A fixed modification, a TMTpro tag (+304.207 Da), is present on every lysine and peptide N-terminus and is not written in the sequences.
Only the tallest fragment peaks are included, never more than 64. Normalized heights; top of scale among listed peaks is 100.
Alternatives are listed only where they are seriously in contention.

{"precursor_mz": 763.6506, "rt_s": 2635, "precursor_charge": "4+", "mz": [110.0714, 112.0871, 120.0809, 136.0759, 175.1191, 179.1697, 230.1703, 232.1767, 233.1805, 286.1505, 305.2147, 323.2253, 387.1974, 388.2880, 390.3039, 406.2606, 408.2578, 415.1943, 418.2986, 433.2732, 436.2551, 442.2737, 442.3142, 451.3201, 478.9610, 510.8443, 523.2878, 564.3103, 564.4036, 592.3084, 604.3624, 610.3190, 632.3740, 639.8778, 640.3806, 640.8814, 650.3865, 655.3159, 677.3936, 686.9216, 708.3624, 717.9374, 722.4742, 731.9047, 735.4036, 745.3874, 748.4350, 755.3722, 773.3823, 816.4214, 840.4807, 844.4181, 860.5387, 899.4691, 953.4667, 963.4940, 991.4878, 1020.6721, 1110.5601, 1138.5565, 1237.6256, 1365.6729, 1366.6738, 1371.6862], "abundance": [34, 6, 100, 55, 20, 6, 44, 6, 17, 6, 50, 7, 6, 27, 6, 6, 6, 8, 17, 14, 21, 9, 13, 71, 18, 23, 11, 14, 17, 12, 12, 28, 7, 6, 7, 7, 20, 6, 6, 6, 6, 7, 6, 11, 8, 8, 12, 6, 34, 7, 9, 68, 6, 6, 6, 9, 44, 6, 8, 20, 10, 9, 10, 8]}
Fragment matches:
y1	451.32
y2^2	442.31
y3	1020.67
y3^2	510.84
y6^2	717.94
y6^3	478.96
b1	436.26
b2	523.29
b3	610.32
b4	773.38
b5	844.42
b6	991.49
b7	1138.56
b8	1237.63
b9	1365.67
y9-NH3^2	899.47
b3-H2O	592.31
b4-H2O	755.37
a1	408.26
a4	745.39
a5	816.42
a6	963.49
a7	1110.56
int RE	286.15
int REE	415.19
imm H	110.07
imm R-NH3	112.09
imm F	120.08
imm Y	136.08
tag ion	305.21
b9 M+1	1366.67
What it could be: {"MSSYAFFVQTC(triox)REEHKK": "85%", "another sequence or form": "15%"}
Modifications: trioxidation on C11
Formula: C116[13C]21H214N28[15N]6O39S2
Calculated monoisotopic mass: 3050.5775 Da
Error: -1.4 ppm
Bond coverage: 13 of 16
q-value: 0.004
Stretches of unproven order: T10-C11, R12-E14

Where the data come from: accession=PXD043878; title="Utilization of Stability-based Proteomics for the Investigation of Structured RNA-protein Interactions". The sample originates from Homo sapiens. Recorded for this sample: strain: LNCaP; material: nuclear lysate. The digestion used trypsin. Mass spectrometer Orbitrap Exploris 480, fragmentation HCD.